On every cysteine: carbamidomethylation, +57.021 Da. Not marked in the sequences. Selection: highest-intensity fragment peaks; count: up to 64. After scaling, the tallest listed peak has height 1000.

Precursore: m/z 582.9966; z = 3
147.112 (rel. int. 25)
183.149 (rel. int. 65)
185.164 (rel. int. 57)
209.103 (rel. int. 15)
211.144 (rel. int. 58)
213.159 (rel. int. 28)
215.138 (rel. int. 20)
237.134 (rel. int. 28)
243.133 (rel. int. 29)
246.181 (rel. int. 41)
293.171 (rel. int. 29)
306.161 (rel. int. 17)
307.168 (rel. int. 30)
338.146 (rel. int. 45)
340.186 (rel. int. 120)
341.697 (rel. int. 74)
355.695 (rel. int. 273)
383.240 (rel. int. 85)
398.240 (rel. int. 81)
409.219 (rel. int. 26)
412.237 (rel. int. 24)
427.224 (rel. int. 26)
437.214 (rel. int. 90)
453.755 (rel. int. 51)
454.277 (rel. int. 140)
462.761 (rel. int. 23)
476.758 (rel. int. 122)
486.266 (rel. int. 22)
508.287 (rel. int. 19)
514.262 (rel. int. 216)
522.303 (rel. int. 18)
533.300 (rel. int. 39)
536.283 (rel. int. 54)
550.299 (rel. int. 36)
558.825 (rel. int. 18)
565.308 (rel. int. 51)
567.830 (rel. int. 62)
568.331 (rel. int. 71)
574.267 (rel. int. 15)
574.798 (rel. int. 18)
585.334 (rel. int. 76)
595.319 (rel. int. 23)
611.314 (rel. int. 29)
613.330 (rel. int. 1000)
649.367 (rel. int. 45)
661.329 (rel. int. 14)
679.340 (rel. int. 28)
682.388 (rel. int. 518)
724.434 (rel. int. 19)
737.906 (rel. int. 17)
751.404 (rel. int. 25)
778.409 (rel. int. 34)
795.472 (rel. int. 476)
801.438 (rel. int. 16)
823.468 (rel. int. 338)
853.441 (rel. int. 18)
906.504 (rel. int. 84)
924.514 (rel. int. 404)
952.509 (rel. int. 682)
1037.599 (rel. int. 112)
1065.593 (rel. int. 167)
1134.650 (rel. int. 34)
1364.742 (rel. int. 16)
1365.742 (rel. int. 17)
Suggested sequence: VREEVPLELVEAHVK 99%
Elemental formula: C78H131N21O24
Calculated mass: 1745.9676 Da
Explained intensity: 93%
Source protein: SWI/SNF complex subunit SMARCC1 (SMARCC1, Q92922)
Protein's organism: Homo sapiens
Measured neutral mass: 1745.968 Da
Stretches of unproven order: V1-E4, V10-E11
Annotated peaks:
y1 147.11
y2 246.18
y3 383.24
y4 454.28
y6 682.39
y6^2+ 341.70
y7 795.47
y7^2+ 398.24
y8 924.51
y8^2+ 462.76
y9 1037.60
y10 1134.65
y10^2+ 567.83
b4 514.26
b5 613.33
b5^2+ 307.17
b6^2+ 355.70
b7 823.47
b7^2+ 412.24
b8 952.51
b8^2+ 476.76
b9 1065.59
b9^2+ 533.30
b12 1364.74
b13^2+ 751.40
y5-18 565.31
y8-18 906.50
y8-18^2+ 453.76
y10-18^2+ 558.83
b5-18 595.32
a4 486.27
a5 585.33
internal-PL-28 183.15
internal-LV-28 185.16
internal-AH 209.10
internal-PL 211.14
internal-LV 213.16
internal-LE-28 215.14
internal-HV 237.13
internal-LE 243.13
internal-EAH 338.15
internal-PLE 340.19
internal-VEAH 437.21
y10^2+ 13C 568.33
b12 13C 1365.74

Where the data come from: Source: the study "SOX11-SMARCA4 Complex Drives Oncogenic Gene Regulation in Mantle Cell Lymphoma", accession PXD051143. Source species: Homo sapiens. Experimental condition: strain: JVM2; material: nuclear protein extract; genotype: BioID2-SOX11 fusion; treatment: doxycycline 0.1 ug/mL and biotin 50 uM; time: 24 h; extract: streptavidin pull-down of biotinylated proteins. The sample was digested using trypsin. Spectra were acquired by HCD fragmentation; the instrument was Orbitrap Fusion Lumos.